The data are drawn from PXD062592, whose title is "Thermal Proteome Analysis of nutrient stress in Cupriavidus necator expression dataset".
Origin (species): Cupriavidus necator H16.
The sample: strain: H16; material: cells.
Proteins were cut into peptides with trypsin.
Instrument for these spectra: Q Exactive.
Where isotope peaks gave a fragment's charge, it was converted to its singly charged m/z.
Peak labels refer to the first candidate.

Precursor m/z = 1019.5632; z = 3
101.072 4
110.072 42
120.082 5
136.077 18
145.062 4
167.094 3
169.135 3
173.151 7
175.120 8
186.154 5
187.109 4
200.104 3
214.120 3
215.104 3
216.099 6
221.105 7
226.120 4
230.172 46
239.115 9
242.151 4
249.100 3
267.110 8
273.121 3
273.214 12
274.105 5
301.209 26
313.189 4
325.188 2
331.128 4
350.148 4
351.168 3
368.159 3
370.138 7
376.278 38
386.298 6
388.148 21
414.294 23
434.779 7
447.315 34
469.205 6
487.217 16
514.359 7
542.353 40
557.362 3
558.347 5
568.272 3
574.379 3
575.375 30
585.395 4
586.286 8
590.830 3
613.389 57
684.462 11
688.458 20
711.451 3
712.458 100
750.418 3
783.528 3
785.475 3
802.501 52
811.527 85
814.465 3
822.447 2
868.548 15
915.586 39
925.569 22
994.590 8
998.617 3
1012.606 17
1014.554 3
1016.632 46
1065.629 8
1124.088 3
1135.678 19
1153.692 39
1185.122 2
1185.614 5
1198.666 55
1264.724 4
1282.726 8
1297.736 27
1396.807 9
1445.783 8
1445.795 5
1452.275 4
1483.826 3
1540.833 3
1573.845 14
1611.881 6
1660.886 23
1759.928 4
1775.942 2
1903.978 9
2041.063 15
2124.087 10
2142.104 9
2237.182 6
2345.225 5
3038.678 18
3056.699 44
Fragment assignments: y1 376.278; y2 447.315; y3 575.375; y4 688.458; y5 802.501; y6 915.586; y7 1016.632; y8 1153.692; y9 1282.726; y10 1445.795; y12 1573.845; y13 1660.886; y21 2345.225; b1 301.209; b2 414.294; b3 542.353; b4 613.389; b5 712.458; b6 811.527; b7 868.548; b8 925.569; b9 1012.606; b11 1198.666; b12 1297.736; b13 1396.807; b14 1483.826; b16 1611.881; b18 1903.978; b19 2041.063; b20 2142.104; b22^2 1185.122; y3-18 557.362; y3-17 558.347; y5-17 785.475; y7-18 998.617; y8-18 1135.678; y9-18 1264.724; y11-17^2 750.418; y13-17^2 822.447; b9-18 994.590; b10-18 1065.629; b20-18 2124.087; b21-18 2237.182; a1 273.214; a2 386.298; a3 514.359; a4 585.395; a5 684.462; a6 783.528; parent 3056.699; int. GS 145.062; int. VS 187.109; int. QA 200.104; int. VGG 214.120; int. DV 215.104; int. GSA 216.099; int. HT-18 221.105; int. HT 239.115; int. LQ 242.151; int. EH-18 249.100; int. EH 267.110; int. GGSA 273.121; int. SAD 274.105; int. LQA 313.189; int. GSAD 331.128; int. EHT-18 350.148; int. EHT 368.159; immonium Q 101.072; immonium H 110.072; immonium Y 136.077; tag ion 230.172; b22^2 isotope 1185.614
Best candidate: [TMT6plex]-ALQAVVGGSADVVSGAYEHTINLQAK[TMT6plex]
Posterior probability: 0.99
Competing matches: none
Theoretical neutral mass: 3055.6708 Da
Precursor error: -1.0 ppm
Explained intensity: 88%
Bonds covered: 23 of 25
Protein match: ABC-type transporter, periplasmic component (H16_A2383, Q0K943)
Protein positions: 80-105
Observed mass: 3055.668 Da
Order not fixed by the main ion series: A10-D11, G15-A16